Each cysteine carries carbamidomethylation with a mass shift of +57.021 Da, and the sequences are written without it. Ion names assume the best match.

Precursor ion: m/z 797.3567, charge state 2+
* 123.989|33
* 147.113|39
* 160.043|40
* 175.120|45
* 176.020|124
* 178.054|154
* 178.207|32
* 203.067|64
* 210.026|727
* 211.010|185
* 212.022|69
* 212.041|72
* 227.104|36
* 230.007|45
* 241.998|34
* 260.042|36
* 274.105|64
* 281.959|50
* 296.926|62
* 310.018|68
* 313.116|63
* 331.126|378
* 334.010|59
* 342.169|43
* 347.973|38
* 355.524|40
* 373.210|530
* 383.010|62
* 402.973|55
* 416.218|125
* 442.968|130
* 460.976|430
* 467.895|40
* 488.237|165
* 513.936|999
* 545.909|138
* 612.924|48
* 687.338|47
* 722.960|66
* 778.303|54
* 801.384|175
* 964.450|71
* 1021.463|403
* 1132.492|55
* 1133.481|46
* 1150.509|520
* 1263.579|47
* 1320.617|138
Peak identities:
mz,ion
147.113,y1
373.210,y3
488.237,y4
687.338,y6
801.384,y7
964.450,y8
1021.463,y9
1150.509,y10
1263.579,y11
1320.617,y12
203.067,b2
274.105,b3
331.126,b4
1132.492,y10-H2O
1133.481,y10-NH3
313.116,b4-H2O
227.104,int PE
Best candidate: SDAGIEGYNQADPEK, probability 99%
PTMs: none
Error: +2.1 ppm
Share of listed intensity explained: 41%
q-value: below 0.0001
Neutral mass: 1592.699 Da

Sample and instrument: Digestion was done with trypsin. For these measurements the instrument was Q Exactive.